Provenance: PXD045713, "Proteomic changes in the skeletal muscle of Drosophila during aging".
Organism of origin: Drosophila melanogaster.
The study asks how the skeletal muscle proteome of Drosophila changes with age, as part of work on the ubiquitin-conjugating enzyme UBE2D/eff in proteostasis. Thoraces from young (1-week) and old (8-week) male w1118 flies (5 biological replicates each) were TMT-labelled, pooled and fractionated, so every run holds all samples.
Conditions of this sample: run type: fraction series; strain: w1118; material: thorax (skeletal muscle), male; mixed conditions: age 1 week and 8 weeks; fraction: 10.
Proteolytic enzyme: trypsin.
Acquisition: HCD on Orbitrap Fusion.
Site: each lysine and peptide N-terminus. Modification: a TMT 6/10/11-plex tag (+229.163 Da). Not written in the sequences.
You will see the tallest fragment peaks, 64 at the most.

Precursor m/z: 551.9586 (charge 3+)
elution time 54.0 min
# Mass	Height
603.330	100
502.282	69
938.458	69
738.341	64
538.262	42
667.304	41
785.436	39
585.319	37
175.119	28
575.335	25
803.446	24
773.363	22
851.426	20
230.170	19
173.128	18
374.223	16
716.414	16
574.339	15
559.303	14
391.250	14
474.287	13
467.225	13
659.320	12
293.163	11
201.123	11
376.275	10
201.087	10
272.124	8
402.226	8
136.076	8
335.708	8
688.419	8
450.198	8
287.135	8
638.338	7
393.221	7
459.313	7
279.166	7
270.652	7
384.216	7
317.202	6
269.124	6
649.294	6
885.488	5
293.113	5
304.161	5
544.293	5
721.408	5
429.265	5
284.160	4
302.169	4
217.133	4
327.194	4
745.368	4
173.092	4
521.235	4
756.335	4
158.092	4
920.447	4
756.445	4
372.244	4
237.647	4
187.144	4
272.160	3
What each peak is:
mz,ion
136.076,imm Y
158.092,y1-NH3
173.092,internal-AE-CO
173.128,internal-IS-CO
175.119,y1
201.087,internal-AE
201.123,internal-IS
230.170,tag ion
272.124,internal-AEA
272.160,internal-SLA
284.160,internal-TIS-H2O
287.135,y2-NH3
293.113,internal-YE
302.169,internal-TIS
304.161,y2
317.202,b1
374.223,b2
450.198,y3-NH3
467.225,y3
474.287,a3
502.282,b3
521.235,y4-NH3
538.262,y4
575.335,a4
585.319,b4-H2O
603.330,b4
649.294,y5-H2O
667.304,y5
688.419,a5
716.414,b5
738.341,y6
785.436,b6-H2O
803.446,b6
851.426,y7
920.447,y8-H2O
938.458,y8
Putative peptide: SGQTISLAEAYER (99%)
Molecular formula: C68[13C]4H117N18[15N]O25
Precursor mass error: -2.0 ppm
Matched intensity: 78%
Cleavages seen: 12 of 12
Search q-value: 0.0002
Precursor neutral mass: 1652.854 Da